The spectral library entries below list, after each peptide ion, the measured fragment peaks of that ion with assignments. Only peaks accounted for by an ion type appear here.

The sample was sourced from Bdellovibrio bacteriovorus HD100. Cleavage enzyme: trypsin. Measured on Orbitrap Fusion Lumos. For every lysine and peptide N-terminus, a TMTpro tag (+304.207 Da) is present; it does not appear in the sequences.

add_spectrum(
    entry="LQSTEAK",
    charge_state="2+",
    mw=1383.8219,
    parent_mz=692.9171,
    peak_list={305.214: (42, "cleaved tag"), 390.303: (37, "a1"), 418.298: (100, "b1"), 451.319: (61, "y1"), 518.362: (7, "a2"), 522.357: (60, "y2"), 546.356: (62, "b2"), 605.394: (8, "a3"), 615.374: (4, "b3-H2O"), 633.389: (40, "b3"), 651.398: (31, "y3"), 683.912: (19, "prec-H2O^2+"), 684.405: (17, "prec-NH3^2+"), 706.438: (7, "a4"), 716.424: (9, "b4-H2O"), 734.436: (29, "b4"), 752.446: (32, "y4"), 821.468: (5, "y5-H2O"), 835.485: (11, "a5"), 839.478: (63, "y5"), 845.468: (5, "b5-H2O"), 863.478: (66, "b5"), 934.515: (44, "b6"), 949.525: (10, "y6-H2O"), 950.512: (19, "y6-NH3"), 967.537: (56, "y6")}
)
How sure: high, 99%

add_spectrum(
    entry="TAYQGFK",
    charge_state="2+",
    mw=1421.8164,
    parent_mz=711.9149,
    peak_list={305.214: (33, "cleaved tag"), 378.267: (13, "a1"), 406.262: (65, "b1"), 449.303: (11, "a2"), 451.319: (68, "y1"), 459.289: (9, "b2-H2O"), 477.299: (66, "b2"), 598.388: (26, "y2"), 612.368: (25, "a3"), 640.362: (67, "b3"), 655.409: (100, "y3"), 702.910: (11, "prec-H2O^2+"), 703.403: (12, "prec-NH3^2+"), 740.425: (14, "a4"), 765.457: (7, "y4-H2O"), 766.442: (22, "y4-NH3"), 768.420: (76, "b4"), 783.468: (46, "y4"), 825.442: (41, "b5"), 944.515: (26, "a6"), 946.531: (47, "y5"), 972.510: (38, "b6"), 1017.564: (38, "y6")}
)
How sure: high, 99%

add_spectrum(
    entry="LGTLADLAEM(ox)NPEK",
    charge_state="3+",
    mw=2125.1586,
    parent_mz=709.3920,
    peak_list={305.214: (22, "cleaved tag"), 339.211: (23, "y3^2+"), 418.297: (23, "b1"), 451.319: (71, "y1"), 576.366: (35, "b3"), 580.363: (20, "y2"), 677.414: (91, "y3"), 689.454: (14, "b4"), 760.488: (18, "b5"), 791.454: (22, "y4"), 875.510: (100, "b6")}
)
How sure: high, 99%

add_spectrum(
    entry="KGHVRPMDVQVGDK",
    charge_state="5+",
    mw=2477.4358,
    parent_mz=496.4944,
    peak_list={226.164: (1, "y1^2+"), 283.677: (3, "y2^2+"), 305.214: (6, "cleaved tag"), 396.262: (2, "b5^3+"), 451.319: (25, "y1"), 466.302: (2, "b3^2+"), 510.633: (100, "b8^3+"), 543.656: (23, "b9^3+"), 586.342: (33, "b10^3+"), 623.368: (34, "y3"), 722.435: (7, "y4"), 765.445: (12, "b8^2+"), 814.982: (5, "b9^2+"), 879.003: (2, "b10^2+")}
)
How sure: high, 99%